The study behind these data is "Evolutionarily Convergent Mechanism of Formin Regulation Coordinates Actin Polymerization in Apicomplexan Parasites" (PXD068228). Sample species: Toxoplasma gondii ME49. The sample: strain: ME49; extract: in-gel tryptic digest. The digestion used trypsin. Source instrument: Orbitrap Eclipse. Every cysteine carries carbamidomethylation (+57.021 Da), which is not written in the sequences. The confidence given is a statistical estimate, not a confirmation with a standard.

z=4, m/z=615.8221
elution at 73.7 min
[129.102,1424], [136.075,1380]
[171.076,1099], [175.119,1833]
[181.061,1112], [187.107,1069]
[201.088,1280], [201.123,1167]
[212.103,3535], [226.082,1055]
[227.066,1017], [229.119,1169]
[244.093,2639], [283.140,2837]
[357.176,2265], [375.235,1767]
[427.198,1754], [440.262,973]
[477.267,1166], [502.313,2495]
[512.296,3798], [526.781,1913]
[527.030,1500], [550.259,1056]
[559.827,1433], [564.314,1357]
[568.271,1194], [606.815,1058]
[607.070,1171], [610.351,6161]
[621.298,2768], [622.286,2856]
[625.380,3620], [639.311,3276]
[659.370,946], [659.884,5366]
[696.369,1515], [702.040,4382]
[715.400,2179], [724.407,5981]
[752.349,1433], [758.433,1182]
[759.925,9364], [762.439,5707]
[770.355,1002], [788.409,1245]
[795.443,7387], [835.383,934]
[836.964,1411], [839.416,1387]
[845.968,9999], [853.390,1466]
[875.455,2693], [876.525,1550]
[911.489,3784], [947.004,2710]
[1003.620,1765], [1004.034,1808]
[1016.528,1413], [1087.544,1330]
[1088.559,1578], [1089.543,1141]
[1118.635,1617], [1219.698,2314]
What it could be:
* QDLPNAMTAAEVTDKLHLHSIR [99%]
Mods: none; Formula: C105H174N32O34S; Mass error: +0.1 ppm; Intensity explained: 80%; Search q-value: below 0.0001; Protein: ADP ribosylation factor ARF1 (ARF1, S8GTP2); Observed mass: 2459.259 Da; Order taken from the database: Q1-D2, K15-L16, S20-I21
Fragment assignments: y(1) = 175.119, int. AE = 201.088, int. VT = 201.123, int. PN = 212.103, b(2)-H2O = 226.082, b(2)-NH3 = 227.066, int. DL = 229.119, b(2) = 244.093, int. PNA = 283.140, b(3) = 357.176, y(3) = 375.235, y(11)^3 = 440.262, y(8)^2 = 502.313, y(4) = 512.296, y(19)^4 = 526.781, y(19)^4 iso1 = 527.030, b(5)-H2O = 550.259, y(9)^2 = 559.827, y(15)^3 = 564.314, b(5) = 568.271, y(10)^2 = 610.351, b(6)-H2O = 621.298, b(6)-NH3 = 622.286, y(5) = 625.380, b(6) = 639.311, y(11)^2 = 659.884, y(19)^3 = 702.040, y(12)-H2O^2 = 715.400, y(12)^2 = 724.407, y(13)^2 = 759.925, y(6) = 762.439, b(7) = 770.355, y(14)^2 = 795.443, y(15)-H2O^2 = 836.964, y(15)^2 = 845.968, b(8)-H2O = 853.390, y(16)^2 = 911.489, y(17)^2 = 947.004, y(8) = 1003.620, y(18)^2 = 1004.034, y(10) = 1219.698